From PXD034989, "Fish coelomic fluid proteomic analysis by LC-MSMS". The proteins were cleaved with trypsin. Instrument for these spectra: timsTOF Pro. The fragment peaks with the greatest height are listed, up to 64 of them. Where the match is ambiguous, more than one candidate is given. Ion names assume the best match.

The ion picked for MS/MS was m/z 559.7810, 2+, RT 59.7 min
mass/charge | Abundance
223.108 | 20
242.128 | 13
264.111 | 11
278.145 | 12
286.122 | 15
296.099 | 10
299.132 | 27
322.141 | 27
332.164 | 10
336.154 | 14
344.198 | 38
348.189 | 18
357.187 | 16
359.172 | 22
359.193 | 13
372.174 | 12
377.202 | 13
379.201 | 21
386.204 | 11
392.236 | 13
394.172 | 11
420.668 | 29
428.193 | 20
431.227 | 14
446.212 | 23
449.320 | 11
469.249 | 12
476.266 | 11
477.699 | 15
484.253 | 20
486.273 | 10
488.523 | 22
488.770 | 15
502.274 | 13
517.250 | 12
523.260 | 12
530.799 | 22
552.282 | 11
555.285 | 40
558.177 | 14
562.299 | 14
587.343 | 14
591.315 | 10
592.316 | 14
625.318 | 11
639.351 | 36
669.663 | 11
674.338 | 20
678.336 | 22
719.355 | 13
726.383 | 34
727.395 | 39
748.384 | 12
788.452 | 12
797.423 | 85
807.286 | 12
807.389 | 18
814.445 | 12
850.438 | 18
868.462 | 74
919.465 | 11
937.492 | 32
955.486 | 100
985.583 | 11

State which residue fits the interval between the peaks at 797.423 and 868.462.
The difference is 71.039, which corresponds to alanine (A), residue mass 71.037.

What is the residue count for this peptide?
10 residues.

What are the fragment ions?
379.201 is y3 | 639.351 is y5 | 726.383 is y6 | 797.423 is y7 | 868.462 is y8 | 955.486 is y9 | 322.141 is b3 | 850.438 is y8-H2O | 937.492 is y9-H2O | 469.249 is y9-H2O(2+) | 223.108 is a2

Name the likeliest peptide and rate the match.
YSAASFLTMK 0.99

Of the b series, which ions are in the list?
b3.

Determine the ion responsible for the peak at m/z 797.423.
Identity of m/z 797.423: y7 - the last 7 residues (ASFLTMK), charge 1+.

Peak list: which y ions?
y3, y5, y6, y7, y8 and y9.